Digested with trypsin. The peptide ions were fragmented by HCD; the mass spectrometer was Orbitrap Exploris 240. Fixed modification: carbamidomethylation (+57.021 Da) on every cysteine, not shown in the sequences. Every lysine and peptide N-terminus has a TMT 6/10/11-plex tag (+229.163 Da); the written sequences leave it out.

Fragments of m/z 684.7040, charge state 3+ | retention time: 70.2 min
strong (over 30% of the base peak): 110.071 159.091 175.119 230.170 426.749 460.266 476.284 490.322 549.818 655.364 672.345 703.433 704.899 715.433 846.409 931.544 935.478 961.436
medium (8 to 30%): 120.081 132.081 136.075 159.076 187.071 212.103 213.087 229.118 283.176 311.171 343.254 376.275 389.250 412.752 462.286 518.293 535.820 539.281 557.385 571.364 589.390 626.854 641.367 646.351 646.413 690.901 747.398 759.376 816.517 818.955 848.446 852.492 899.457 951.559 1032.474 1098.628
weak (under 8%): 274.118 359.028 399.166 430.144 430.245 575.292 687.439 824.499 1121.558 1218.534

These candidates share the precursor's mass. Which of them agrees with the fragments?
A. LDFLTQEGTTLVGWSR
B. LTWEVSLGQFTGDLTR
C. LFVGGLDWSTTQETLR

Choose C, LFVGGLDWSTTQETLR. Matched b and y ions: 2 for A, 3 for B and 15 for C.

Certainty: 99%
Identified fragments: F immonium (120.081), W immonium (159.091), y1 (175.119), whole tag (230.170), b1 (343.254), y3 (389.250), b2 (490.322), y4 (518.293), b3 (589.390), y5 (646.351), b4 (646.413), b5 (703.433), y6 (747.398), b6 (816.517), y7 (848.446), b7 (931.544), y8 (935.478), y9 (1121.558)
Probable co-eluting peptide: FLPGAHVFPGGVLDAADSSPDWVR, 4+, precursor 685.61. Ions: y3 (460.266), y4 (575.292), y5 (672.345), b5 (715.433), y6 (759.376), y7 (846.409), b6 (852.492), b7 (951.559), y8 (961.436), y9 (1032.474), b8 (1098.628), y11 (1218.534)